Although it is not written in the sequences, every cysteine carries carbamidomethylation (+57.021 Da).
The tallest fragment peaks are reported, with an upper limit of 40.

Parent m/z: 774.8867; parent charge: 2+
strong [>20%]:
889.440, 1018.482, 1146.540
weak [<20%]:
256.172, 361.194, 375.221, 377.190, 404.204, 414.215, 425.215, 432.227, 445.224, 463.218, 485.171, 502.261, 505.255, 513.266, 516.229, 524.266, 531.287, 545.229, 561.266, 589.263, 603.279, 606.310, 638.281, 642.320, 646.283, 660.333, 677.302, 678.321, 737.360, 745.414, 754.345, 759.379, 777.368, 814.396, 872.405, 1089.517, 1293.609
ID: VGVFGAEPWTQAMR
Conf.: 0.99
Could also be: none
Theoretical neutral mass: 1547.7555 Da; Precursor mass error: +2.2 ppm; Cleavages seen: 7 of 13; Observed mass: 1547.759 Da; Order taken from the database: V1-V3, P8-W9, Q11-R14
Identified fragments: 445.224 [y7++]; 505.255 [y4]; 531.287 [b6]; 606.310 [y5]; 642.320 [b7-H2O]; 660.333 [b7]; 872.405 [y7-NH3]; 889.440 [y7]; 1018.482 [y8]; 1089.517 [y9]; 1146.540 [y10]; 1293.609 [y11]

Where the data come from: Proteins were digested with trypsin.